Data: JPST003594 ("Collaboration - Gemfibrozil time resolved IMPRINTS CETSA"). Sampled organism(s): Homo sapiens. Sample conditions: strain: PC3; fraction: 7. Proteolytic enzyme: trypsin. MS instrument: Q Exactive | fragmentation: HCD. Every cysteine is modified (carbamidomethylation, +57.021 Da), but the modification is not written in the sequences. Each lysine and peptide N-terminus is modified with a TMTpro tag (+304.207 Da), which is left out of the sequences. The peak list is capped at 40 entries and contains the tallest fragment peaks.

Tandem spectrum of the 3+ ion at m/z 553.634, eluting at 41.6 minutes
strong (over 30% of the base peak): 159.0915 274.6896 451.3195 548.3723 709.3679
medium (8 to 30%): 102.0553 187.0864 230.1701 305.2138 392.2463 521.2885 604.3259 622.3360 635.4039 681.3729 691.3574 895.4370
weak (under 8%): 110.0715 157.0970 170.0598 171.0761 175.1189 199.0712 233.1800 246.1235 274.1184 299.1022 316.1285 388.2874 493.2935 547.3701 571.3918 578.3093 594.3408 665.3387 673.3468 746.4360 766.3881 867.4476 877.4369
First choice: SETSWESPK
Confidence: 0.99
Alternatives: nothing close
Mods: only the fixed ones
Calculated mass: 1657.8808 Da
Matched intensity: 83%
Bond coverage: 7 of 8
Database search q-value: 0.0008
From protein: Protein LYRIC (MTDH, Q86UE4)
Taxon: Homo sapiens
Neutral mass: 1657.880 Da
Order taken from the database: W5-E6
Peak assignments: 102.0553 [E immonium], 159.0915 [W immonium], 246.1235 [internal SW-CO], 274.1184 [internal SW], 274.6896 [y2++], 305.2138 [whole tag], 316.1285 [internal WE], 392.2463 [b1], 451.3195 [y1], 493.2935 [a2], 521.2885 [b2], 548.3723 [y2], 594.3408 [a3], 604.3259 [b3-H2O], 622.3360 [b3], 635.4039 [y3], 681.3729 [a4], 691.3574 [b4-H2O], 709.3679 [b4], 746.4360 [y4-H2O], 877.4369 [b5-H2O]